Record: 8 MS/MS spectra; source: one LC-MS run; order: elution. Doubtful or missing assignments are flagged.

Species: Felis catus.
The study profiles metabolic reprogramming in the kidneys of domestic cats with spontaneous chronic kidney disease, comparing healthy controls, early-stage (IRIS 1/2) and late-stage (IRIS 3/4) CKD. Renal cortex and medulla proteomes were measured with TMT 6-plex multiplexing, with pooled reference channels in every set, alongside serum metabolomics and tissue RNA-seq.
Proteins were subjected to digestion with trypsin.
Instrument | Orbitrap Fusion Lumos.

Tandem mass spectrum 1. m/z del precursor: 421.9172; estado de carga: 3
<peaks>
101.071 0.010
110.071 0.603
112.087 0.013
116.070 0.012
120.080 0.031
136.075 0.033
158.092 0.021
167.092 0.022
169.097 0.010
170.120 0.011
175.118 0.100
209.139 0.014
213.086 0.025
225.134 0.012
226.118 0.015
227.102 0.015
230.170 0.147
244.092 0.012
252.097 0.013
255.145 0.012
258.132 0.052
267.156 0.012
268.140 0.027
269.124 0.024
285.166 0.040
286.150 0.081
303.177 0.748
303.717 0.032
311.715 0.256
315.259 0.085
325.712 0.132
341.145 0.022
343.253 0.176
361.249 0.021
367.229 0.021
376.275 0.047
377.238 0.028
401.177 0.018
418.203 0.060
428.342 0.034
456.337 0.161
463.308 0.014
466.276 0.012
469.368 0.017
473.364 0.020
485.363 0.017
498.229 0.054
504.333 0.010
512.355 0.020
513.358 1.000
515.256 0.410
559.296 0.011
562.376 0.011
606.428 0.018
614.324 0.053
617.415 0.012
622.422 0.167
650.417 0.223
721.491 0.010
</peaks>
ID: [TMT6plex]-LIGHVPDQR
Confidence in the match: 0.99
Explained peaks: Imm-Q 101.071; Imm-H 110.071; Imm-R-NH3 112.087; y1-NH3 158.092; y1 175.118; int(PD) 213.086; cleaved tag 230.170; int(DQ) 244.092; y4++ 258.132; y2-H2O 285.166; y2-NH3 286.150; y2 303.177; a1 315.259; b4++ 325.712; int(PDQ) 341.145; b1 343.253; y3-NH3 401.177; y3 418.203; a2 428.342; b2 456.337; a3 485.363; y4-NH3 498.229; b3 513.358; y4 515.256; y5 614.324; a4 622.422; b4 650.417

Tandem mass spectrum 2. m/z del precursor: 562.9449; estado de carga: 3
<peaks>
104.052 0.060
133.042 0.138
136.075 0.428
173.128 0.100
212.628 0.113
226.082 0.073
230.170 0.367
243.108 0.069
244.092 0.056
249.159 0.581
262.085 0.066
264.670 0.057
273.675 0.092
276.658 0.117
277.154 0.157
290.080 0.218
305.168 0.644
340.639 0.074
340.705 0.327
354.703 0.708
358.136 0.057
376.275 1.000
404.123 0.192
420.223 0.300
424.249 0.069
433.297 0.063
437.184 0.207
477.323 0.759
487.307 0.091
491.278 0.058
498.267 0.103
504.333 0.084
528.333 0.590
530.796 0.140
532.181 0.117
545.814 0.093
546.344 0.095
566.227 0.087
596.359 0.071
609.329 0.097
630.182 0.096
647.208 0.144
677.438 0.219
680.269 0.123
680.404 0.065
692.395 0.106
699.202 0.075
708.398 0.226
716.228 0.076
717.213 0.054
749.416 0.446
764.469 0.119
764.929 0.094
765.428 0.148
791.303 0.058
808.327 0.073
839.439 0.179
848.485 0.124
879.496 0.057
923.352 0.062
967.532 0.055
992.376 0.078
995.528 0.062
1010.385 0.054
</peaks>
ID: YIC[Carbamidomethyl]ENQDSISTK[TMT6plex]
Confidence in the match: 0.99
Explained peaks: Imm-C(cam) 133.042; Imm-Y 136.075; cleaved tag 230.170; a2 249.159; y3-H2O++ 273.675; b2 277.154; int(NQD) 358.136; y1 376.275; int(C[Carbamidomethyl]EN) 404.123; b3 437.184; y2 477.323; int(C[Carbamidomethyl]ENQ) 532.181; y3-H2O 546.344; b4 566.227; y4 677.438; b5 680.269; y5 764.469; b6-NH3 791.303; b6 808.327; y6 879.496; b7 923.352; b8-H2O 992.376; b8 1010.385

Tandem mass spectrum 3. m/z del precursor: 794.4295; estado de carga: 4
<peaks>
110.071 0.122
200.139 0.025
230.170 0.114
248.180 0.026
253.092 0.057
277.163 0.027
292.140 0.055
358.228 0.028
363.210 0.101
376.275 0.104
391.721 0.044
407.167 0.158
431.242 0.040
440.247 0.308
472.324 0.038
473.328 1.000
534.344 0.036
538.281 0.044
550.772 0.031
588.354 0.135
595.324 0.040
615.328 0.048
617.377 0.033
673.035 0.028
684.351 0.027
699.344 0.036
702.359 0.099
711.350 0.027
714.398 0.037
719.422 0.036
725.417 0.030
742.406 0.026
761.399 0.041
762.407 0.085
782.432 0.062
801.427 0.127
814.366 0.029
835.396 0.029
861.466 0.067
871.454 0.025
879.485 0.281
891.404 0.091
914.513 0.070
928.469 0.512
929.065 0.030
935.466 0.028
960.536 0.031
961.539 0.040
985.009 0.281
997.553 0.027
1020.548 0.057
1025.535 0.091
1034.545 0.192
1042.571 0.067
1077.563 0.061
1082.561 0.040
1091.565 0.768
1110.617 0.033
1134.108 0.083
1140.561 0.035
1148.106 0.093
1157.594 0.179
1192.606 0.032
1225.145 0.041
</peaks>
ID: [TMT6plex]-QGAESVLQN[Deamidated]GLRQEDLVNIPGHDPK[TMT6plex] as its M+1 isotope
Confidence in the match: 0.90
Explained peaks: Imm-H 110.071; cleaved tag 230.170; int(HD) 253.092; int(PGH) 292.140; b1 358.228; y4++ 363.210; y1 376.275; y5++ 391.721; int(PGHD) 407.167; y6-H2O++ 431.242; y6++ 440.247; y2 473.328; y3 588.354; b4 615.328; y16+++ 673.035; b5-H2O 684.351; b5 702.359; y4 725.417; b12++ 742.406; y5 782.432; b6 801.427; y6 879.485; b7 914.513; b15++ 928.469; b16++ 985.009; b8-NH3 1025.535; b17++ 1034.545; b8 1042.571; b18-H2O++ 1082.561; b18++ 1091.565; b9-NH3 1140.561; b19++ 1148.106; b9 1157.594; b21++ 1225.145

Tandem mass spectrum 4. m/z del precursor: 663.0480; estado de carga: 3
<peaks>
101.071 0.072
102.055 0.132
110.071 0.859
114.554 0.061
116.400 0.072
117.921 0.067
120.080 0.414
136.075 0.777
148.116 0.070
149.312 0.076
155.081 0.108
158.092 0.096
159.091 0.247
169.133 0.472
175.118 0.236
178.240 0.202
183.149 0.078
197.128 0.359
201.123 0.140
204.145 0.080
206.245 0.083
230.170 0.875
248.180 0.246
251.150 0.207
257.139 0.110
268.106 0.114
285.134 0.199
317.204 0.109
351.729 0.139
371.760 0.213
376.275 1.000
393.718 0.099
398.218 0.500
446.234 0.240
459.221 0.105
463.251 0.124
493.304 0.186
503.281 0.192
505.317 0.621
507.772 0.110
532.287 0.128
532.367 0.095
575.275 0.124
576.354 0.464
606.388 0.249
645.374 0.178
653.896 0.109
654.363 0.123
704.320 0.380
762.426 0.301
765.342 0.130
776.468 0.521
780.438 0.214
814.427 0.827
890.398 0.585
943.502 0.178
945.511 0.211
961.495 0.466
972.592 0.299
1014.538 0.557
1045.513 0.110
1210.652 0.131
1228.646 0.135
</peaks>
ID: [TMT6plex]-AGFAGAAGGPGPAATARK[TMT6plex] as its M+1 isotope
Confidence in the match: 0.60
Competing matches: [TMT6plex]-RDLVGHGAFAVVFRGR as its M+1 isotope, 0.05; another sequence or form, 0.35
The evidence is split between these peptides.
Explained peaks (top candidate): Imm-F 120.080; cleaved tag 230.170; y1 376.275; b3 505.317; y2 532.367; b4 576.354; b8-H2O 814.427

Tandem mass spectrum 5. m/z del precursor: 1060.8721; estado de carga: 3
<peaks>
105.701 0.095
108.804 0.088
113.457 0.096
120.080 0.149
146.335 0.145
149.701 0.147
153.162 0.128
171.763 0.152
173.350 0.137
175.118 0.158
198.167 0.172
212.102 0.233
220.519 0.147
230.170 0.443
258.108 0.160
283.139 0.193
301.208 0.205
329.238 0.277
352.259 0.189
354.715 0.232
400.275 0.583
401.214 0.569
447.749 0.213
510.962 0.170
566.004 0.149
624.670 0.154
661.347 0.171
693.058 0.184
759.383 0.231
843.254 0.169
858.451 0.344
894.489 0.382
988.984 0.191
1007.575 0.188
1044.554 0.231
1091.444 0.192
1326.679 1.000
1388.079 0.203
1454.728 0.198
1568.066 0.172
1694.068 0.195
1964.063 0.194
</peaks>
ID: [TMT6plex]-VAPPNADLEQGFQEGAPNASVVMQVPER as its M+1 isotope
Confidence in the match: 0.90
Explained peaks: Imm-F 120.080; y1 175.118; int(PN) 212.102; cleaved tag 230.170; int(EQ) 258.108; int(PNA) 283.139; b1 329.238; b2 400.275; y3 401.214; y6 759.383; y7 858.451; b7 894.489; b8 1007.575; y9 1044.554; y12 1326.679; y14 1454.728

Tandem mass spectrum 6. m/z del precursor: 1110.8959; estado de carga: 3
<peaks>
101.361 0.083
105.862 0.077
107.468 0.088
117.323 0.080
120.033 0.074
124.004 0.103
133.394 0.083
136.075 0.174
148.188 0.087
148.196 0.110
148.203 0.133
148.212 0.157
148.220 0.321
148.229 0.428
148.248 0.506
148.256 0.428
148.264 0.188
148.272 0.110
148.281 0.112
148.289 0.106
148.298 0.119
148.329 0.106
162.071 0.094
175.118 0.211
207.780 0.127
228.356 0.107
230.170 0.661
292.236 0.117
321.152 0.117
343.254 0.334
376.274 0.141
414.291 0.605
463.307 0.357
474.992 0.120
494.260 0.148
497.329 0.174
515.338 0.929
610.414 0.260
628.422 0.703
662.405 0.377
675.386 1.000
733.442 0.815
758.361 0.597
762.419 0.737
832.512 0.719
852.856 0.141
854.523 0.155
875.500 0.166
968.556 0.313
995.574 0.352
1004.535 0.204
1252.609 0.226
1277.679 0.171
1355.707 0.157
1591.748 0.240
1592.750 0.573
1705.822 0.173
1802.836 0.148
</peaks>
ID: [TMT6plex]-VSVFAVYSSGEGEPLN[Deamidated]GEATTELSPDSK[TMT6plex] as its M+1 isotope
Confidence in the match: 0.90
Explained peaks: Imm-Y 136.075; cleaved tag 230.170; y1 376.274; y2 463.307; y7-NH3++ 494.260; b3-H2O 497.329; b3 515.338; b4 662.405; y4 675.386; b5 733.442; y5 762.419; b6 832.512; y6 875.500; b7 995.574; y7 1004.535; y10 1277.679; b11 1355.707

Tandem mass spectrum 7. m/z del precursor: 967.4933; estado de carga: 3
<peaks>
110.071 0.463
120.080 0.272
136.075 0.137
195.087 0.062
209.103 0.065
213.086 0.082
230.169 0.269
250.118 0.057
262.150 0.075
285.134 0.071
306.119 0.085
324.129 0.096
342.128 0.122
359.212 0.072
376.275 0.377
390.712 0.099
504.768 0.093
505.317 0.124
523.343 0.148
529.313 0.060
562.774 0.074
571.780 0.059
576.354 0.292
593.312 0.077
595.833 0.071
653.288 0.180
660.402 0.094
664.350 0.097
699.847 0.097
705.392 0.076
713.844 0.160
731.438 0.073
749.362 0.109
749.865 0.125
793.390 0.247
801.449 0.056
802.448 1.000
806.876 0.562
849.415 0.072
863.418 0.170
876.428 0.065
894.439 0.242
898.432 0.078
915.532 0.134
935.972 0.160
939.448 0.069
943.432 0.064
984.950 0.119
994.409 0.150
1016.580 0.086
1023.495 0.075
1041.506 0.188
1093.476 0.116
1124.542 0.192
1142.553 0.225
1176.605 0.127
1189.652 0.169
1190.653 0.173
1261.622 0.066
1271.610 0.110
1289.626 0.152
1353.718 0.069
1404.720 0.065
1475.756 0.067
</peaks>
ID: HGEEVTPEDVLSAAIYPDVFAHFK[TMT6plex]
Confidence in the match: 0.90
Explained peaks: Imm-H 110.071; Imm-F 120.080; Imm-Y 136.075; b2 195.087; cleaved tag 230.169; b3-H2O 306.119; b3 324.129; int(PED) 342.128; y1 376.275; y2 523.343; b6 653.288; y3 660.402; y4 731.438; b9 994.409; b10 1093.476; y8 1189.652; y8 isotope 1190.653

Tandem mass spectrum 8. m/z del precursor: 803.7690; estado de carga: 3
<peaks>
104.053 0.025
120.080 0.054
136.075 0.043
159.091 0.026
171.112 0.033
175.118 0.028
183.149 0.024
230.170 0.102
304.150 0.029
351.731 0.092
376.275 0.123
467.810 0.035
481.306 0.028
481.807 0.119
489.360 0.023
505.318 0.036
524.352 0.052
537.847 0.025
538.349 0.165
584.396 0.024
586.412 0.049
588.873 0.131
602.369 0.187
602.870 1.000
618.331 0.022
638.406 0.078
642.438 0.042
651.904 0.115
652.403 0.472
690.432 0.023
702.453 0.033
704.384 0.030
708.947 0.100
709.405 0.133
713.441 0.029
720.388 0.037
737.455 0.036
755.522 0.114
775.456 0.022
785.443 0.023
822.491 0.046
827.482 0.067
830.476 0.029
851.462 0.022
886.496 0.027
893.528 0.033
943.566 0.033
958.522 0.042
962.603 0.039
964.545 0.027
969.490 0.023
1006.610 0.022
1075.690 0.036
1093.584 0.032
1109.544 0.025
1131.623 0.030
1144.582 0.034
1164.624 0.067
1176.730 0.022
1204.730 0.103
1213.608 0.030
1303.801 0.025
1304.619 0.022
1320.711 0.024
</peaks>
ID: [TMT6plex]-QLIQ[Deamidated]GGMADC[Carbamidomethyl]VLALGFEK[TMT6plex]
Confidence in the match: 0.85
Competing matches: [TMT6plex]-Q[Deamidated]LIQGGMADC[Carbamidomethyl]VLALGFEK[TMT6plex], 0.15
Localization is not certain.
Explained peaks (top candidate): Imm-M 104.053; Imm-F 120.080; cleaved tag 230.170; y1 376.275; y2 505.318; b3 584.396; y4 709.405; b4 713.441; y5 822.491; b6 827.482; y6 893.528; b7 958.522; y7 1006.610; b9 1144.582; b10 1304.619